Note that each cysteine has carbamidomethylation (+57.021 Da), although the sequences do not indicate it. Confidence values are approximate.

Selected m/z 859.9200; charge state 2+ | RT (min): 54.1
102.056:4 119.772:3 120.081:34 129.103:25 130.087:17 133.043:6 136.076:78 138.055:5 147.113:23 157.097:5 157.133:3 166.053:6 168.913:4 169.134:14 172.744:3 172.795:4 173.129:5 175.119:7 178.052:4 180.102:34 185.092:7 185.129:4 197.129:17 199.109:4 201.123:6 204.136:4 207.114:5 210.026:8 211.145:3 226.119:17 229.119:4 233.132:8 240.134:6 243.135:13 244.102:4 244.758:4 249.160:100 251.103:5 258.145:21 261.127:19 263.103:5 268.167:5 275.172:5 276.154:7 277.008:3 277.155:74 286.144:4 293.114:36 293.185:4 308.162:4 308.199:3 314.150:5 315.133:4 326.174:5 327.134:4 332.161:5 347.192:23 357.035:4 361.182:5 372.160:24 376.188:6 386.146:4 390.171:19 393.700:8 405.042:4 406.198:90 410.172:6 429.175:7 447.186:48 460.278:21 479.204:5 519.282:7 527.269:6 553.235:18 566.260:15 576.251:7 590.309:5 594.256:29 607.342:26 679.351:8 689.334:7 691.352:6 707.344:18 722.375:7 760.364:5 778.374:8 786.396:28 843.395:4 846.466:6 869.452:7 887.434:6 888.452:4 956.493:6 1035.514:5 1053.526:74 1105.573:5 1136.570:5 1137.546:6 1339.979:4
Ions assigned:
147.113 → y1
276.154 → y2
347.192 → y3
460.278 → y4
607.342 → y5
722.375 → y6
869.452 → y7
1053.526 → y9
527.269 → y9 2+
277.155 → b2
406.198 → b3
519.282 → b4
129.103 → y1-H2O
130.087 → y1-NH3
258.145 → y2-H2O
1035.514 → y9-H2O
1136.570 → y10-CH4SO
249.160 → a2
157.097 → PS-CO internal
157.133 → LA-CO internal
185.092 → PS internal
185.129 → LA internal
233.132 → LM(ox)-CO internal
243.135 → EL internal
261.127 → LM(ox) internal
263.103 → FD internal
293.114 → YE internal
314.150 → PSF-H2O internal
332.161 → PSF internal
372.160 → ELM(ox)-H2O internal
376.188 → DFL internal
390.171 → ELM(ox) internal
410.172 → FDF internal
447.186 → PSFD internal
553.235 → YELM(ox) internal
594.256 → PSFDF internal
707.344 → PSFDFL internal
102.056 → imm. E
120.081 → imm. F
136.076 → imm. Y
Peptide call: IYELM(ox)PSFDFLAEK (99%)
Modified residues: oxidation on M5 | Monoisotopic mass: 1717.8273 Da | Precursor error: -1.1 ppm | Matched intensity: 70% | Backbone bonds with an ion: 11 of 13 | Protein match: Dynein axonemal heavy chain 8 (DNAH8, Q96JB1) | Protein positions: 2760-2773 | Neutral mass: 1717.825 Da

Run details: This sample is of Homo sapiens origin. Recorded for this sample: material: ejaculated spermatozoa. Protease for the digest: trypsin. Fragmentation was carried out by HCD.